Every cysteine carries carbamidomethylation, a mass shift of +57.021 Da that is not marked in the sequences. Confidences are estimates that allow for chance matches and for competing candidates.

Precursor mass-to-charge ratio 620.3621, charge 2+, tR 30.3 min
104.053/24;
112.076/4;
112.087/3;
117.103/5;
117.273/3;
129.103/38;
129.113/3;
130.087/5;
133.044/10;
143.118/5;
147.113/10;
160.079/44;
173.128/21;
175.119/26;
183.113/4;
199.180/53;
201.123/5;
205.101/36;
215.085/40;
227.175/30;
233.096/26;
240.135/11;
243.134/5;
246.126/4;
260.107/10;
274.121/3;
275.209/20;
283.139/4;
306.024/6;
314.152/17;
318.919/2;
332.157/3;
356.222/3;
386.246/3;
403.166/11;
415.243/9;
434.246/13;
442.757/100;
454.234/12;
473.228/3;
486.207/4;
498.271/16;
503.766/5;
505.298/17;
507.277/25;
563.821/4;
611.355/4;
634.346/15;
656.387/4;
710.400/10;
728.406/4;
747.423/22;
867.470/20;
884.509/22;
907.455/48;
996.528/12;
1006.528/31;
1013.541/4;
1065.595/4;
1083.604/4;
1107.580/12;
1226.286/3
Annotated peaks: 175.119 [y1 +R] | 884.509 [y8] | 442.757 [y8++] | 1013.541 [y9 +E] | 507.277 [y9++] | 563.821 [y10++ +I] | 227.175 [b2 +LI] | 356.222 [b3 +E] | 1065.595 [b10] | 415.243 [y3-NH3] | 656.387 [y6-NH3] | 867.470 [y8-NH3] | 434.246 [y8-NH3++] | 996.528 [y9-NH3] | 498.271 [y9-H2O++] | 199.180 [a2] | 611.355 [p-H2O++] | 283.139 [internal PNA] | 112.087 [immonium R-NH3] | 129.113 [immonium R]
Likeliest peptide: LIEPNAAVTRR
Probability: 90%
Monoisotopic mass: 1238.7095 Da
Precursor mass error: +0.1 ppm
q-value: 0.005
Protein: 4-hydroxy-2-oxoglutarate aldolase, mitochondrial (HOGA1, Q86XE5)
Taxon: Homo sapiens
Precursor neutral mass: 1238.710 Da
Residues the ladder does not order: P4-R10
Likely interfering peptide: MTVCLETEKK, charge 2, m/z 619.81; its peaks: 147.113 [y1] | 233.096 [b2] | 275.209 [y2] | 505.298 [y4] | 634.346 [y5] | 747.423 [y6] | 907.455 [y7] | 1006.528 [y8]

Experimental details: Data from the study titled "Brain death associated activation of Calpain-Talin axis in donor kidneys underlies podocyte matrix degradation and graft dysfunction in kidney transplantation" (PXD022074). The sample was sourced from Homo sapiens. Recorded for this sample: run type: fraction series; material: kidney cortex biopsy, pooled; fraction: gel slice 16. Cleavage enzyme: trypsin. The spectra were recorded on Q Exactive HF.